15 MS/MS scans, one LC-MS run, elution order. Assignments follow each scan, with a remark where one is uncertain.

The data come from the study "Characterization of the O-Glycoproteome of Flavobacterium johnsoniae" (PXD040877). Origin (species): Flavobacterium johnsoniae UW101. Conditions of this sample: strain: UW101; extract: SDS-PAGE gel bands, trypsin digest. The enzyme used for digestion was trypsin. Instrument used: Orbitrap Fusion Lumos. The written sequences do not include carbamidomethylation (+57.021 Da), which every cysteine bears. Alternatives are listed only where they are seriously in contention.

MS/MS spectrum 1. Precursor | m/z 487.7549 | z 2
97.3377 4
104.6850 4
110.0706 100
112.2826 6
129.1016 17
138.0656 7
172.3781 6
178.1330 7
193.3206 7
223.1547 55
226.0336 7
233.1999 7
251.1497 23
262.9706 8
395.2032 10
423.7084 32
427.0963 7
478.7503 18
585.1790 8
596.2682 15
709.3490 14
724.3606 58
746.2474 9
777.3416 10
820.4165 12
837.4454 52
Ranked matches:
1. HLYREEK - 0.75
Fragment assignments:
110.0706  immonium H
129.1016  y1-H2O
223.1547  a2
251.1497  b2
478.7503  precursor-H2O++
724.3606  y5
820.4165  y6-NH3
837.4454  y6

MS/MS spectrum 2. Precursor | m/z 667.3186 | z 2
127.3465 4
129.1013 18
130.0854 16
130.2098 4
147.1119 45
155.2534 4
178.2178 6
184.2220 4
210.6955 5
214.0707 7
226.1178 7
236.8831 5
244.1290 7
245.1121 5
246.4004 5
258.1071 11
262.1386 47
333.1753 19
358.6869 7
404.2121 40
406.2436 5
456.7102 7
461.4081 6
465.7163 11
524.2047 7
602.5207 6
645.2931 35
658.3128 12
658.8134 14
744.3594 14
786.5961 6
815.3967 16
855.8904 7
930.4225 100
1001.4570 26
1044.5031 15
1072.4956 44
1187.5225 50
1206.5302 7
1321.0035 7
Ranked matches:
1. STNRADVADAADK - 0.99
Molecular formula: C52H88N18O23 | Precursor mass error: -3.2 ppm | Explained intensity: 83% | Backbone bonds with an ion: 7 of 12 | From protein: Aconitate hydratase A (Fjoh_1952, A5FII8) | Order not fixed by the main ion series: S1-D6
Fragment assignments:
129.1013  y1-H2O
130.0854  y1-NH3
147.1119  y1
244.1290  y2-H2O
245.1121  y2-NH3
258.1071  ADA internal
262.1386  y2
333.1753  y3
404.2121  y4
456.7102  b9-H2O++
465.7163  b9++
645.2931  b6
658.3128  precursor-H2O++
658.8134  precursor-H2O++ 13C
744.3594  b7
815.3967  b8
930.4225  b9
1001.4570  b10
1044.5031  a11
1072.4956  b11
1187.5225  b12

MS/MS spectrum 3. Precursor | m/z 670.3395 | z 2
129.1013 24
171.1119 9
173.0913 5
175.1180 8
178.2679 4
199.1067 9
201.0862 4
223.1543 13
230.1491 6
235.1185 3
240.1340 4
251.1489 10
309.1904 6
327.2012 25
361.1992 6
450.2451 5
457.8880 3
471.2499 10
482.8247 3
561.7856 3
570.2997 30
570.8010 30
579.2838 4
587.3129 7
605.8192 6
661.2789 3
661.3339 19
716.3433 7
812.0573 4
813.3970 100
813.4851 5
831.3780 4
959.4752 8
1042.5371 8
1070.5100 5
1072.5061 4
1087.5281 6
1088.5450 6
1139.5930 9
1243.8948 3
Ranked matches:
1. EAPTKPHEFQR - 0.99
Molecular formula: C59H90N18O18 | Precursor mass error: -2.7 ppm | Explained intensity: 71% | Backbone bonds with an ion: 9 of 10 | From protein: Hypothetical lipoprotein (Fjoh_4103, A5FCF2) | Order not fixed by the main ion series: F9-Q10
Fragment assignments:
171.1119  PT-CO internal
173.0913  a2
175.1180  y1
199.1067  PT internal
201.0862  b2
230.1491  TK internal
235.1185  PH internal
309.1904  PTK-H2O internal
327.2012  PTK internal
450.2451  y3
471.2499  y7++
561.7856  y9-NH3++
570.2997  y9++
570.8010  y9++ 13C
579.2838  y4
605.8192  y10++
661.3339  precursor-H2O++
716.3433  y5
813.3970  y6
1042.5371  y8
1139.5930  y9
Another precursor seems to contribute: HIQKEDVPSER, 2+, precursor 669.34. Ions: b2 251.1489, y5 587.3129, y7 831.3780, y8 959.4752, y9 1087.5281

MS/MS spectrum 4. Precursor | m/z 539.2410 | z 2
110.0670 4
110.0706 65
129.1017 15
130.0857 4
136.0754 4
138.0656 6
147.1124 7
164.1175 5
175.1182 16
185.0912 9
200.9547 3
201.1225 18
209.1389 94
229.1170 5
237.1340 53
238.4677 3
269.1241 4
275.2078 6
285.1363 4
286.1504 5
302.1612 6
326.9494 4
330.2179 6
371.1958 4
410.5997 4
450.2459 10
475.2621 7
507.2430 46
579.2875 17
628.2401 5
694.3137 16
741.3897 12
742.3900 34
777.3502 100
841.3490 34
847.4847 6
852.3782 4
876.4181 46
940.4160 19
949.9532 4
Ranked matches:
1. HVM[+15.9949]DEFQR - 0.99
Molecular formula: C45H68N14O15S | Precursor mass error: -3.2 ppm | Explained intensity: 74% | Backbone bonds with an ion: 6 of 7 | From protein: DNA mismatch repair protein MutL (mutL, A5FNH2) | Order not fixed by the main ion series: F6-Q7
Fragment assignments:
110.0706  immonium H
175.1182  y1
209.1389  a2
237.1340  b2
286.1504  y2-NH3
450.2459  y3
507.2430  precursor-CH4SO++
579.2875  y4
628.2401  b5
694.3137  y5
777.3502  y6-CH4SO
841.3490  y6
876.4181  y7-CH4SO
940.4160  y7

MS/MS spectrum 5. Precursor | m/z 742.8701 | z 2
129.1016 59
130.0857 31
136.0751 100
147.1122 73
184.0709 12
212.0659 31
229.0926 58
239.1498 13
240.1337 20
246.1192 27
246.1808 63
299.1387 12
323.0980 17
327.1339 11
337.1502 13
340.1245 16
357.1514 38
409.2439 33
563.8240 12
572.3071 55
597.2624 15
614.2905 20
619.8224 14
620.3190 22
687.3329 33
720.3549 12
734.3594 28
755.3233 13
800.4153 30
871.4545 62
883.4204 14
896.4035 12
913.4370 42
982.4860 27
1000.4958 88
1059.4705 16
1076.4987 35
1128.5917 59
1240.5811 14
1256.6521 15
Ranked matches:
1. NNQKEALDYYVK - 0.99
Molecular formula: C66H101N17O22 | Precursor mass error: -3.4 ppm | Explained intensity: 87% | Backbone bonds with an ion: 10 of 11 | From protein: Tetratricopeptide TPR_2 repeat protein (Fjoh_0213, A5FNH4) | Order not fixed by the main ion series: none
Fragment assignments:
129.1016  y1-H2O
130.0857  y1-NH3
136.0751  immonium Y
147.1122  y1
212.0659  b2-NH3
229.0926  b2
246.1808  y2
299.1387  YY-CO internal
327.1339  YY internal
340.1245  b3-NH3
357.1514  b3
409.2439  y3
572.3071  y4
597.2624  b5-NH3
614.2905  b5
619.8224  y10-H2O++
620.3190  y10-NH3++
687.3329  y5
734.3594  precursor-NH3++
800.4153  y6
871.4545  y7
896.4035  b8-NH3
913.4370  b8
982.4860  y8-H2O
1000.4958  y8
1059.4705  b9-NH3
1076.4987  b9
1128.5917  y9
1256.6521  y10

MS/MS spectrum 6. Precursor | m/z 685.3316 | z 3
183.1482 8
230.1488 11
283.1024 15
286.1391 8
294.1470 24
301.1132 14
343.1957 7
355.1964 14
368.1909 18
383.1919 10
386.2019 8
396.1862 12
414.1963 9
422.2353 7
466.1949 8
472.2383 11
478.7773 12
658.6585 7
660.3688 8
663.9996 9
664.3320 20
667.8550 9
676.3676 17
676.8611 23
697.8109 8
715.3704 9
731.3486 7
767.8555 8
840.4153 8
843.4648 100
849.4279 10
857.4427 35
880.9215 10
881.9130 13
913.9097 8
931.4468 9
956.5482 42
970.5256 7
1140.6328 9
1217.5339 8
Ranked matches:
1. KVDLGFIGSCM[+15.9949]VHKGDM[+15.9949]K - 0.90
Molecular formula: C87H144N24O27S3 | Precursor mass error: -3.2 ppm | Explained intensity: 24% | Backbone bonds with an ion: 6 of 17 | From protein: Aconitase (Fjoh_1951, A5FII7) | Order not fixed by the main ion series: K1-V2, L4-F6, I7-V12, H13-K14, G15-D16, M17-K18
Fragment assignments:
230.1488  y2-CH4SO
294.1470  y2
343.1957  b3
466.1949  y4
660.3688  b6
663.9996  precursor-CH4SO+++
664.3320  precursor-CH4SO+++ 13C
697.8109  y12++
731.3486  y6
880.9215  b16++
881.9130  y16-CH4SO++
913.9097  y16++
1217.5339  y11-CH4SO

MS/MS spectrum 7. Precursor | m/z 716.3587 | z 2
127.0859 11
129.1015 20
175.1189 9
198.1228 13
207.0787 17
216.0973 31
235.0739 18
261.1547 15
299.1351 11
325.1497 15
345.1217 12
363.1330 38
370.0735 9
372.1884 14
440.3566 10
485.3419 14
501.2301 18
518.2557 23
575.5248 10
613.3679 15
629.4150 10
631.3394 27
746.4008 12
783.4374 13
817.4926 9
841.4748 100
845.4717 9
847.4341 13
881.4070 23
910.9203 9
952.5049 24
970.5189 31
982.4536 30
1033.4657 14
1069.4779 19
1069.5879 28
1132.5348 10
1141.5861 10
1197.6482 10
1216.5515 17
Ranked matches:
1. M[+15.9949]SQVEPILQENK - 0.99
Molecular formula: C60H102N16O22S | Precursor mass error: -3.3 ppm | Explained intensity: 59% | Backbone bonds with an ion: 7 of 11 | From protein: ribonucleoside-diphosphate reductase (Fjoh_0522, A5FMM1) | Order not fixed by the main ion series: M1-S2, P6-I7, Q9-E10, N11-K12
Fragment assignments:
129.1015  y1-H2O
207.0787  a2
216.0973  SQ internal
235.0739  b2
261.1547  y2
299.1351  b3-CH4SO
345.1217  b3-H2O
363.1330  b3
372.1884  y3-H2O
501.2301  y4-NH3
518.2557  y4
631.3394  y5
841.4748  y7
952.5049  y8-H2O
970.5189  y8
1069.5879  y9
1197.6482  y10

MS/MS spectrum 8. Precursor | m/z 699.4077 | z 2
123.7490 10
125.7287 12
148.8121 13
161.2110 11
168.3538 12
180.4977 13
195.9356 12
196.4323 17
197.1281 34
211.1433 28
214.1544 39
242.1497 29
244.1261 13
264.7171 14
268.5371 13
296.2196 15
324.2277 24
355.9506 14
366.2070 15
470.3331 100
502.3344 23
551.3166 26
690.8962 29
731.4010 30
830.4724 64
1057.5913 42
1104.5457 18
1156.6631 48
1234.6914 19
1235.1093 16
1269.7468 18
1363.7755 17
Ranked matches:
1. QLVNLVNDNIKK - 0.99
Molecular formula: C61H108N18O19 | Precursor mass error: -2.1 ppm | Explained intensity: 48% | Backbone bonds with an ion: 6 of 11 | From protein: Cell division protein FtsX (ftsX, A5FMG4) | Order not fixed by the main ion series: N4-L5, N7-D8, N9-K12
Fragment assignments:
214.1544  a2
242.1497  b2
366.2070  y6++
502.3344  y4
551.3166  b5-NH3
690.8962  precursor-NH3++
731.4010  y6
830.4724  y7
1057.5913  y9
1156.6631  y10
1234.6914  b11-NH3
1269.7468  y11

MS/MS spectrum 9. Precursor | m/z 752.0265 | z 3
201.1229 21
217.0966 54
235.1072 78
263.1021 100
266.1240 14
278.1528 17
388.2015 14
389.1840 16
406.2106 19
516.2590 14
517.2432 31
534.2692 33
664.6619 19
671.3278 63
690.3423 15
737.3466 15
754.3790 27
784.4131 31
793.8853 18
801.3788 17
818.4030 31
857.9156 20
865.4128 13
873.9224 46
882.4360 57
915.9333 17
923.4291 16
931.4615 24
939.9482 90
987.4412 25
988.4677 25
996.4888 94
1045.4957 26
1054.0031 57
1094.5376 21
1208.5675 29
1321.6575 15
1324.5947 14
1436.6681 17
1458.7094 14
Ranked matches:
1. FDLDQQQREYFLHQQMK - 0.99
Molecular formula: C100H148N28O30S | Precursor mass error: -2.7 ppm | Explained intensity: 71% | Backbone bonds with an ion: 13 of 16 | From protein: Lon protease (lon, A5FG89) | Order not fixed by the main ion series: R8-E9, Y10-F11, M16-K17
Fragment assignments:
235.1072  a2
263.1021  b2
266.1240  HQ internal
278.1528  y2
388.2015  y3-H2O
389.1840  y3-NH3
406.2106  y3
516.2590  y4-H2O
517.2432  y4-NH3
534.2692  y4
664.6619  y15+++
671.3278  y5
690.3423  y10++
754.3790  y11++
784.4131  y6
818.4030  y12++
873.9224  y13-NH3++
882.4360  y13++
915.9333  b14-H2O++
939.9482  y14++
996.4888  y15++
1054.0031  y16++
1094.5376  y8

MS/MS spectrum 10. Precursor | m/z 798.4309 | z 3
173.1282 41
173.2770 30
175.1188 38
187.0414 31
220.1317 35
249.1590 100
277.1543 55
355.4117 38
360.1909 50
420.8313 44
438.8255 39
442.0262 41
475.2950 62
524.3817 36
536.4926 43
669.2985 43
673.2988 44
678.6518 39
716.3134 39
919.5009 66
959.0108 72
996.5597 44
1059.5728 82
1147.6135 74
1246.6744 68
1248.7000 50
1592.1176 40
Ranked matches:
1. LYTVINNSNKVEVMDVVTAKR - 0.90
Molecular formula: C104H177N29O33S | Precursor mass error: -3.2 ppm | Explained intensity: 44% | Backbone bonds with an ion: 7 of 20 | From protein: Hypothetical lipoprotein (Fjoh_1874, A5FIR7) | Order not fixed by the main ion series: L1-Y2, T3-V4, I5-K10, E12-V13, M14-V17, T18-K20
Fragment assignments:
175.1188  y1
249.1590  a2
277.1543  b2
360.1909  b3-H2O
475.2950  y4
919.5009  y8
959.0108  y17++
1147.6135  b10
1246.6744  b11

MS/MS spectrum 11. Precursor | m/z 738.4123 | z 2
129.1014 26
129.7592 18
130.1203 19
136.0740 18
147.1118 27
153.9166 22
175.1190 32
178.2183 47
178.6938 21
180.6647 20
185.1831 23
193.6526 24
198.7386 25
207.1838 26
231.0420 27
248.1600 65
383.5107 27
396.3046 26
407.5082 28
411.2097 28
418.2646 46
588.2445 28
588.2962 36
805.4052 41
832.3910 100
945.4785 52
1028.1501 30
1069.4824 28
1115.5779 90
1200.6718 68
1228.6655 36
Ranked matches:
1. LRGFEGGDIIGITK - 0.90
Molecular formula: C66H110N18O20 | Precursor mass error: -2.9 ppm | Explained intensity: 46% | Backbone bonds with an ion: 6 of 13 | From protein: Candidate alpha glycosidase Glycoside hydrolase family 13 (Fjoh_1398, A5FK35) | Order not fixed by the main ion series: L1-D8
Fragment assignments:
129.1014  y1-H2O
147.1118  y1
248.1600  y2
418.2646  y4
832.3910  b8
945.4785  b9
1115.5779  b11
1200.6718  a12
1228.6655  b12

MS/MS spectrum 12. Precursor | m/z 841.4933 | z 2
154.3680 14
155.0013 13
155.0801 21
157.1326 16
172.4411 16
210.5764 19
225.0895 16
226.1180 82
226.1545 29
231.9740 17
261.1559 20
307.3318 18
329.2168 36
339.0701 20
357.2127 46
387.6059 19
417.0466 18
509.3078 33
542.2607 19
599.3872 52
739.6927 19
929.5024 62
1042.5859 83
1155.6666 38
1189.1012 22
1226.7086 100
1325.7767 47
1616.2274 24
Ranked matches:
1. ATAIVAILSENPKINK - 0.90
Molecular formula: C75H132N20O23 | Precursor mass error: -3.2 ppm | Explained intensity: 71% | Backbone bonds with an ion: 7 of 15 | From protein: OmpA/MotB domain protein (Fjoh_0831, A5FLP9) | Order not fixed by the main ion series: A1-I4, S9-N11, P12-I14, N15-K16
Fragment assignments:
155.0801  b2-H2O
226.1180  b3-H2O
226.1545  PK internal
261.1559  y2
329.2168  a4
357.2127  b4
509.3078  b6-H2O
599.3872  y5
929.5024  y8
1042.5859  y9
1155.6666  y10
1226.7086  y11
1325.7767  y12

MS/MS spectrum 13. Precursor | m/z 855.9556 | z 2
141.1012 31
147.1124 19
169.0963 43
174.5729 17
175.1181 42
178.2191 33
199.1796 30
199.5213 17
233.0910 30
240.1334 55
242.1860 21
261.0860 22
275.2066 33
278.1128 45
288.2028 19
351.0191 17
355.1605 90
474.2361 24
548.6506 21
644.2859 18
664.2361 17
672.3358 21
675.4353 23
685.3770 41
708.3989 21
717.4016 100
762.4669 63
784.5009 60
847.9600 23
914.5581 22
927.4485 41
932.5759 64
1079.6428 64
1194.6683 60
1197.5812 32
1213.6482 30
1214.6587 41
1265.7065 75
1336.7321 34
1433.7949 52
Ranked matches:
1. YNPAADFGISSSIIKK - 0.99
Molecular formula: C78H123N19O24 | Precursor mass error: -1.3 ppm | Explained intensity: 62% | Backbone bonds with an ion: 10 of 15 | From protein: DUF4421 domain-containing protein (Fjoh_2169, A5FHX0) | Order not fixed by the main ion series: Y1-N2, G8-I9, S11-I14
Fragment assignments:
141.1012  PA-CO internal
147.1124  y1
169.0963  PA internal
240.1334  PAA internal
242.1860  IK internal
261.0860  b2-NH3
275.2066  y2
278.1128  b2
355.1605  PAAD internal
675.4353  y6
708.3989  y14-H2O++
717.4016  y14++
762.4669  y7
914.5581  y9-H2O
932.5759  y9
1079.6428  y10
1194.6683  y11
1265.7065  y12
1336.7321  y13
1433.7949  y14
Another precursor seems to contribute: ILDRGEAGDNVGLLLR, 2+, precursor 855.98. Ions: y1 175.1181, y2 288.2028, y7 784.5009, b9 927.4485, b12 1197.5812, y12 1213.6482

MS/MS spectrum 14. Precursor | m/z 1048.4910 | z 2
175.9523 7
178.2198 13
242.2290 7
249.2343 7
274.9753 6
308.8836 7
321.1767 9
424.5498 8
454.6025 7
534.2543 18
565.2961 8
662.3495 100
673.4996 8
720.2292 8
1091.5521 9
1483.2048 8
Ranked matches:
1. IENTDENYNDIIPPFSSK - 0.60
Fragment assignments:
321.1767  y3
565.2961  y5
662.3495  y6

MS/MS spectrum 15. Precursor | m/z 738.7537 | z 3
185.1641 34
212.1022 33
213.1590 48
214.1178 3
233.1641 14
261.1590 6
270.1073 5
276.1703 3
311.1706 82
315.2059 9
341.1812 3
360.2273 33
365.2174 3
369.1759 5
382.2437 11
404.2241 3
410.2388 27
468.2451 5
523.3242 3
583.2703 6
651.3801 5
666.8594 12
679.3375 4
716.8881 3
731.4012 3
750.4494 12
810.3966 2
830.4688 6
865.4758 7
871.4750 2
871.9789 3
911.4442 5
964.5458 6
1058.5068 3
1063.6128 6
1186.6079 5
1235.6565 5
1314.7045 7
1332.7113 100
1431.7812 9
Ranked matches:
1. VIFIPNVVPGDVVDVQTFKK - 0.99
Molecular formula: C105H168N24O28 | Precursor mass error: -3.0 ppm | Explained intensity: 89% | Backbone bonds with an ion: 12 of 19 | From protein: RNA methyltransferase, TrmA family (Fjoh_2500, A5FGZ1) | Order not fixed by the main ion series: V1-I2, P5-V7, G10-D11, T17-K20
Fragment assignments:
185.1641  a2
212.1022  PN internal
213.1590  b2
214.1178  NV internal
233.1641  IF-CO internal
261.1590  IF internal
270.1073  PGD internal
276.1703  FK internal
311.1706  PNV internal
360.2273  b3
369.1759  VPGD internal
410.2388  PNVV internal
468.2451  PGDVV internal
523.3242  y4
583.2703  PGDVVD internal
651.3801  y5
666.8594  y12++
750.4494  y6
865.4758  y7
871.4750  y16++
871.9789  y16++ 13C
964.5458  y8
1063.6128  y9
1235.6565  y11
1314.7045  y12-H2O
1332.7113  y12
1431.7812  y13